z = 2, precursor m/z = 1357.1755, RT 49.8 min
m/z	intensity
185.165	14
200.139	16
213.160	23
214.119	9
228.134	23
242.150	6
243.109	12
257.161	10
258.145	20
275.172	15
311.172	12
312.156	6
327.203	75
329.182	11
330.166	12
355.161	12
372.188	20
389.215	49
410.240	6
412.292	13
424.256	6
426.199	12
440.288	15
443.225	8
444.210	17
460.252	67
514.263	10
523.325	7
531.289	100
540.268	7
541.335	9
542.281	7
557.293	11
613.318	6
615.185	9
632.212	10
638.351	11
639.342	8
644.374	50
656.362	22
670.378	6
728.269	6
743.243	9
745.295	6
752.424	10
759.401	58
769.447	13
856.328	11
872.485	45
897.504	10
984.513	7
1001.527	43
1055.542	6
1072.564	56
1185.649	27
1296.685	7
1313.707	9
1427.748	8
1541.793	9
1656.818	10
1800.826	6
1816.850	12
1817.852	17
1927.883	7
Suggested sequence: LVNLTDLQC[Carbamidomethyl]DNNQLAELDIAANQK
Estimated confidence: 99%
Matched intensity: 88%; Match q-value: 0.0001; Precursor neutral mass: 2712.336 Da; Order not shown by the fragments: L1-V2, Q23-K24
Labelled peaks:
mz,ion
275.172,y2+
389.215,y3+
460.252,y4+
531.289,y5+
644.374,y6+
759.401,y7+
872.485,y8+
1001.527,y9+
1072.564,y10+
1185.649,y11+
1313.707,y12+
1427.748,y13+
1541.793,y14+
1656.818,y15+
1816.850,y16+
213.160,b2+
327.203,b3+
440.288,b4+
541.335,b5+
656.362,b6+
769.447,b7+
897.504,b8+
257.161,y2-H2O+
258.145,y2-NH3+
372.188,y3-NH3+
443.225,y4-NH3+
514.263,y5-NH3+
1055.542,y10-NH3+
1296.685,y12-NH3+
1927.883,y17-NH3+
523.325,b5-H2O+
638.351,b6-H2O+
639.342,b6-NH3+
752.424,b7-NH3+
185.165,a2+
412.292,a4+
200.139,internal-NL-CO
214.119,internal-VN
228.134,internal-NL
242.150,internal-LQ
243.109,internal-NQ
311.172,internal-NLT-H2O
312.156,internal-LTD-H2O
329.182,internal-NLT
330.166,internal-LTD
444.210,internal-NLTD
1817.852,y16+ 13C

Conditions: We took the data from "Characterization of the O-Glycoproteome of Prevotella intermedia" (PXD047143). Sample source (organism): Prevotella intermedia ATCC 25611 = DSM 20706. Proteins were subjected to digestion with trypsin. The instrument used was Orbitrap Fusion Lumos.